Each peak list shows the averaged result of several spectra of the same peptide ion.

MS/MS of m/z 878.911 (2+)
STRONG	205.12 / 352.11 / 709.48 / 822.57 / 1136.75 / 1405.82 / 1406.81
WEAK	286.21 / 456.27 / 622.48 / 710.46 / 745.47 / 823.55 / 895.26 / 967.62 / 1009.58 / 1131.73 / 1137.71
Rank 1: M[+15.9949]GM[+15.9949]PATQWISVYNAR (90%)
Modifications: oxidation on M1 and oxidation on M3 | Elemental formula: C76H117N21O23S2 | Monoisotopic mass: 1755.8073 Da | Intensity explained: 87% | Cleavages seen: 6 of 14
Marked peaks: 622.48 y5; 709.48 y6; 822.57 y7; 1136.75 y9; 1405.82 y12; 205.12 b2; 352.11 b3; 710.46 y6 13C; 823.55 y7 13C; 1137.71 y9 13C; 1406.81 y12 13C

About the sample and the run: Organism: Zea mays. The experiment used HCD for fragmentation. Low-resolution MS/MS; allow 0.5 m/z on fragment masses.